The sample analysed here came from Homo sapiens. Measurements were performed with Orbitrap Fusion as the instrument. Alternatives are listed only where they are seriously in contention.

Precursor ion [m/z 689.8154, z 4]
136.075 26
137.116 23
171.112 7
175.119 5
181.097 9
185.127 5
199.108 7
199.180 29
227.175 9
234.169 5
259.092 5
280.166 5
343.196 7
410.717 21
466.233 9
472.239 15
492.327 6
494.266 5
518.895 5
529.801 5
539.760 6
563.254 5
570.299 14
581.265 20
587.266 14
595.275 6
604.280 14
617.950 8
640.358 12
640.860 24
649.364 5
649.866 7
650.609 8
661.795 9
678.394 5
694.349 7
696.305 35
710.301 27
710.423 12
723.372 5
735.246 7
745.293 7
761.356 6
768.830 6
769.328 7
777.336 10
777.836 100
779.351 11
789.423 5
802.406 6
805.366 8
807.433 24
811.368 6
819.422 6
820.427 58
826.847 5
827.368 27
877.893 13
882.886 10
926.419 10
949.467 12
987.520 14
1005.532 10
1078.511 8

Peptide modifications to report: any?
Yes: a heavy SILAC label on K3, phosphorylation on S12, a heavy SILAC label on K18 and a heavy SILAC label on R23.

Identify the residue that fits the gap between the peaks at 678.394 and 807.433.
The observed gap, 129.039, agrees with the residue mass of glutamate (E), 129.043.

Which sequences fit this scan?
- LLK(+8)EGEEPTVYS(ph)DEEEPK(+8)DESAR(+10) (0.99)

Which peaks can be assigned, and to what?
136.08 is imm Y; 171.11 is int. PT-CO; 181.10 is int. PT-H2O; 185.13 is y1; 199.11 is int. PT; 199.18 is a2; 227.18 is b2; 234.17 is int. PK(+8); 259.09 is int. EE; 343.20 is y3; 410.72 is y7^2; 466.23 is y8-H2O^2; 472.24 is y4; 492.33 is b4; 494.27 is b9-H2O^2; 539.76 is y9^2; 587.27 is y5; 595.28 is y10-H2O^2; 604.28 is y10^2; 650.61 is y16^3; 661.80 is y11^2; 678.39 is b6; 696.31 is y12-H3PO4^2; 723.37 is y6; 745.29 is y12^2; 777.84 is y13-H3PO4^2; 789.42 is b7-H2O; 807.43 is b7; 820.43 is y7; 827.37 is y14-H3PO4^2; 877.89 is y15-H3PO4^2; 926.42 is y16-H3PO4^2; 949.47 is y8; 987.52 is b9-H2O; 1005.53 is b9; 1078.51 is y9

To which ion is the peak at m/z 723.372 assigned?
m/z 723.372 = y6; the last 6 residues (KDESAR), charge 1+.

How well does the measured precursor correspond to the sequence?
The calculated m/z is 689.8154, so the error is +0.1 ppm.

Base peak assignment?
What appears at m/z 777.836 is y13-H3PO4^2, namely the last 13 residues (YSDEEEPKDESAR), charge 2+ after loss of phosphoric acid.

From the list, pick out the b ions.
b2, b4, b6, b7 and b9.